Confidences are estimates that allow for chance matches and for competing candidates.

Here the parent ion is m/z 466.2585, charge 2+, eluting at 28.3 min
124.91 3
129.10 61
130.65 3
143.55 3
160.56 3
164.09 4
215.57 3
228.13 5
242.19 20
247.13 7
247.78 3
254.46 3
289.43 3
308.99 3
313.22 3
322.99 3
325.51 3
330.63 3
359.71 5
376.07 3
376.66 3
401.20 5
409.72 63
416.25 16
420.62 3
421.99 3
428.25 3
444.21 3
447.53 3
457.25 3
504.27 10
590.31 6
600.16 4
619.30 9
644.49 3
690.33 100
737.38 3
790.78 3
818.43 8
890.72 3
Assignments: 242.19 (b2), 247.13 (y1), 313.22 (b3), 401.20 (y6-NH3²⁺), 409.72 (y6²⁺), 428.25 (b4), 444.21 (internal-KADE), 457.25 (precursor-H2O²⁺), 504.27 (y3), 619.30 (y4), 690.33 (y5), 818.43 (y6)
Call: IKADEKK[Succinyl]
P(correct): 75%
Not ruled out: IKADEK[Succinyl]K, 20%
Precursor neutral mass: 930.502 Da

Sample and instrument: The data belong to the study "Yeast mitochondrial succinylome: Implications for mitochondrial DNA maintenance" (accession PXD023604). Species: Saccharomyces cerevisiae. Recorded for this sample: material: mitochondria (mitoplasts); genotype: wild type; extract: anti-succinyllysine enrichment. Protein digestion was performed with trypsin. Fragmentation: HCD; instrument: LTQ Orbitrap Elite.